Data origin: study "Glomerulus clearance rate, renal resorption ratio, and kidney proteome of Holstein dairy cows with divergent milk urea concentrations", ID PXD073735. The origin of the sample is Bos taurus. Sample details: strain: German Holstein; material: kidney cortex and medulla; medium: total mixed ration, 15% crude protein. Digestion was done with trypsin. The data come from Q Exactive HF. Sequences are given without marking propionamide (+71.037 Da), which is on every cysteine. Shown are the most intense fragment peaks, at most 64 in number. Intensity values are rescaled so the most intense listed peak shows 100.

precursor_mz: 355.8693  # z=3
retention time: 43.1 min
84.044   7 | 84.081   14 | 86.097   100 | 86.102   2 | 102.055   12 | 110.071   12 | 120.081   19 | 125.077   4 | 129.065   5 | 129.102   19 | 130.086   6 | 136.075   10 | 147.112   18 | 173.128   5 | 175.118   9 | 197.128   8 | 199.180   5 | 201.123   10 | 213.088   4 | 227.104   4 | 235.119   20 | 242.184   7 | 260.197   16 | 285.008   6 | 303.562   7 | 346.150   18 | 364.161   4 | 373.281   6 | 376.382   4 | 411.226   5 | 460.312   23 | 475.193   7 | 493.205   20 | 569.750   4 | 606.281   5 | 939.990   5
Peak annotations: 86.097: immonium L/I; 460.312: y4; 493.205: b4; 235.119: b2; 129.102: y1-H2O; 147.112: y1; 346.150: b3-H2O; 260.197: y2; 84.081: immonium K-NH3; 102.055: immonium E; 110.071: immonium H; 201.123: LS internal; 84.044: immonium E-H2O; 242.184: y2-H2O; 475.193: b4-H2O; 130.086: y1-NH3; 373.281: y3; 173.128: LS-CO internal; 364.161: b3; 227.104: PE internal
Proposed peptide: HPEELSLLK
Estimated probability: 99%
Modifications: none; Monoisotopic mass: 1064.5866 Da; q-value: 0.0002; Source protein: FERM domain containing kindlin 2 (FERMT2, A0AAA9SXS5); Observed mass: 1064.586 Da; Residues whose order the peaks leave open: H1-P2